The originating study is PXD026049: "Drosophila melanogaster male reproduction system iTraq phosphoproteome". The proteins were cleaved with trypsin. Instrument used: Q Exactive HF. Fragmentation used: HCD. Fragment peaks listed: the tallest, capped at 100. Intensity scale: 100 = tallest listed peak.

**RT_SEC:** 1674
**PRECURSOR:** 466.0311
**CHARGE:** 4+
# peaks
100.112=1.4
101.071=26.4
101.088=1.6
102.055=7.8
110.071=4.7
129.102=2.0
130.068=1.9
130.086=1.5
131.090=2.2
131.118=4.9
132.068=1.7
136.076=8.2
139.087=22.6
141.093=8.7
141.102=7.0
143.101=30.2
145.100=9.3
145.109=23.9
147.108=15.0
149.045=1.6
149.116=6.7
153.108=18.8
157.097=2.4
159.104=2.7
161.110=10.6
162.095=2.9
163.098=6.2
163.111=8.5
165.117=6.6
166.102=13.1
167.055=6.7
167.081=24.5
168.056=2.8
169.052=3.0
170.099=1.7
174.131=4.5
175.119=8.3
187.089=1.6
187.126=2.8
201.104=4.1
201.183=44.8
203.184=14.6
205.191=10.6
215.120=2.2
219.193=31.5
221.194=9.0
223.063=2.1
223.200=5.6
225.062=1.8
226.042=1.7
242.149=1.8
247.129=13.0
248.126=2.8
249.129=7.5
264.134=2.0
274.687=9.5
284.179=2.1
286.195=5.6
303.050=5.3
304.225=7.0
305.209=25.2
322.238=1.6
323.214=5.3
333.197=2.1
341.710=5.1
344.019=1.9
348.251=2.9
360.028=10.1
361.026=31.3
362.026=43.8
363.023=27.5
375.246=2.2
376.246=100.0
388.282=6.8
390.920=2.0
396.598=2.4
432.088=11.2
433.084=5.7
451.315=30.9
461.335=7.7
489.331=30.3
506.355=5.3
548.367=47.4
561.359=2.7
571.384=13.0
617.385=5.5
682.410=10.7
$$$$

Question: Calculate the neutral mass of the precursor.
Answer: The calculation (m/z − 1.00728) × 4 returns 1860.095 Da.

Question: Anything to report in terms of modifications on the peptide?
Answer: Yes. Reportable: an iTRAQ 8-plex tag on the N-terminus, an iTRAQ 8-plex tag on K4, phosphorylation on S5 and an iTRAQ 8-plex tag on K8.

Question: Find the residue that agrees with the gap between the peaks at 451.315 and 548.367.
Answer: For a gap of 97.052, the match is proline (P), with residue mass 97.053.

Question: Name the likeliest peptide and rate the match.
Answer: [+304.2054]-ALQK[+304.2054]S[+79.9663]PPK[+304.2054] 0.99

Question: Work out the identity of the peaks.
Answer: y1 = 451.315; y2 = 548.367; y2^2 = 274.687; y3^2 = 323.214; b1 = 376.246; b2 = 489.331; b3 = 617.385; a1 = 348.251; a2 = 461.335; imm. Q = 101.071; whole tag = 305.209

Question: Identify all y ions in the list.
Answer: y1, y2 and y3.

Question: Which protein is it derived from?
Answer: Translocon-associated protein subunit alpha (l(1)G0320, Q9W335), residues 259 to 266.

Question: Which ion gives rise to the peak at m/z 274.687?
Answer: Ion y2^2 is the peak at m/z 274.687: the last 2 residues (PK), charge 2+.

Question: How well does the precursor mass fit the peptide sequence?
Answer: Theoretical m/z 466.0323; mass error -2.6 ppm.